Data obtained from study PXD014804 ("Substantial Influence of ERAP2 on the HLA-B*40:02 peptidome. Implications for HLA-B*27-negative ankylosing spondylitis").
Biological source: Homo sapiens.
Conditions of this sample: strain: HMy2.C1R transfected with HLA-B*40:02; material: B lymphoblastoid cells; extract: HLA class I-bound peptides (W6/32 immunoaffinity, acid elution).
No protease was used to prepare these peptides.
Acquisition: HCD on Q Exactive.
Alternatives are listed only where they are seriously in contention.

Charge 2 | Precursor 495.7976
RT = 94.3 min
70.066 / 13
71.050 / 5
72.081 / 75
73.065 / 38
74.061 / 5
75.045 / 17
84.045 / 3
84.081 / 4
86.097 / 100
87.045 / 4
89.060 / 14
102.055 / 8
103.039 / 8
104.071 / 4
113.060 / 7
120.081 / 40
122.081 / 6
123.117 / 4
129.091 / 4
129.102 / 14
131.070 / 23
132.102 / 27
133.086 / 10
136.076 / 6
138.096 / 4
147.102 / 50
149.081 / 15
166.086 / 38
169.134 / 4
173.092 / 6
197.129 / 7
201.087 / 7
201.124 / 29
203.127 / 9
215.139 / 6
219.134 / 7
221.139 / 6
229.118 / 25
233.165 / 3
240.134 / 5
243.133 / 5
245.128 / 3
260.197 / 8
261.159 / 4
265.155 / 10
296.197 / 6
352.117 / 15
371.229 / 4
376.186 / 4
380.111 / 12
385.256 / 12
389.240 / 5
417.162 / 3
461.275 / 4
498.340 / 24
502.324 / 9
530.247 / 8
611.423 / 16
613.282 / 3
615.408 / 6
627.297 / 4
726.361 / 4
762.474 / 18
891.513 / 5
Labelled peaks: y1 132.102, y2 260.197, y3 389.240, y4 502.324, y5 615.408, y6 762.474, y7 891.513, b2 229.118, b3 376.186, y3-18 371.229, a2 201.124, internal LE-28 215.139, internal FL-28 233.165, internal LE 243.133, internal FL 261.159, imm. V 72.081, imm. E-18 84.045, imm. K-17 84.081, imm. L/I 86.097, imm. E 102.055, imm. F 120.081
Call: VEFLLEKL
ID confidence: 99%
Mods: none
Chemical formula: C48H79N9O13
Precursor error: +0.9 ppm
Cleavages seen: 7 of 7
Neutral mass: 989.581 Da